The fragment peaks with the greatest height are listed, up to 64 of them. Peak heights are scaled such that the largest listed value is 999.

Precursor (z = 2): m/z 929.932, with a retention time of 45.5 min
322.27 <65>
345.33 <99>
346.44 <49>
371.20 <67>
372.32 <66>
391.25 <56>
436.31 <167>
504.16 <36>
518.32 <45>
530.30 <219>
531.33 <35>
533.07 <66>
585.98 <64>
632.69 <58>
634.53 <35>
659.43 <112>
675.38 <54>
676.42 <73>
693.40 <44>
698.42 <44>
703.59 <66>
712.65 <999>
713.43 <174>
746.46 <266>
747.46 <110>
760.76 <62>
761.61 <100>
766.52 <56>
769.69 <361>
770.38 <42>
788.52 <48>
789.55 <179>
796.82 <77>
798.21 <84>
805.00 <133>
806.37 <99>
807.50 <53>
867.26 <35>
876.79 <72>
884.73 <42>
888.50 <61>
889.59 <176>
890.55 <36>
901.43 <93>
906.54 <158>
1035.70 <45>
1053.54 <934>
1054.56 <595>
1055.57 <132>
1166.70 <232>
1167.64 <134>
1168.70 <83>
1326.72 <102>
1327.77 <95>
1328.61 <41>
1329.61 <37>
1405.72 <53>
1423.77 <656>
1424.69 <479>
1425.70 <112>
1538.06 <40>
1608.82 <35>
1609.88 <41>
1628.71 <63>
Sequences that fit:
1) SYANPC(cam)IFC(cam)SEK(cam)LGR (strong, 90%)
Formula: C79H123N23O25S2 | Neutral mass: 1857.849 Da | Order taken from the database: S1-Y2, L13-R15
Peak assignments: y11(2+) (712.65); y8 (1053.54); y11 (1423.77); y8 13C (1054.56); y11 13C (1424.69); y12(2+) (769.69); y6 (746.46); y9 (1166.70); y4 (530.30); b7-17 (789.55); y7-17 (889.59); b4 (436.31); y7 (906.54); y9 13C (1167.64); y13(2+) (805.00); y5 (659.43); y6 13C (747.46); y10 (1326.72); y3 (345.33); b7 (806.37); y10 13C (1327.77); b6-17 (676.42); b3 (322.27); y7-18 (888.50); b6-18 (675.38); y11-18 (1405.72); b7 13C (807.50); b7-18 (788.52); y8-18 (1035.70); y8-18(2+) (518.32); b6 (693.40); b13-18 (1609.88); b11 (1329.61); y7-17 13C (890.55); y4 13C (531.33); y13 (1608.82)

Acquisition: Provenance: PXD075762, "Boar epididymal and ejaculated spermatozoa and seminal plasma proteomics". Sample from Sus scrofa domesticus. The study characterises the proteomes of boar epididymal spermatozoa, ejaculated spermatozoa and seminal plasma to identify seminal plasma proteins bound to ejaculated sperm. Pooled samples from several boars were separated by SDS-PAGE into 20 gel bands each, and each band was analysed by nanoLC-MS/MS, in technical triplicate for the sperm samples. Conditions of this sample: strain: Pietrain; material: ejaculated spermatozoa; health: mature fertile; fraction: gel band 19; extract: SDS extraction, SDS-PAGE in-gel tryptic digest. Proteins were proteolysed with trypsin. Data were collected with CID fragmentation on LTQ Orbitrap Velos. Fragments were measured at unit resolution, so match them within 0.5 m/z.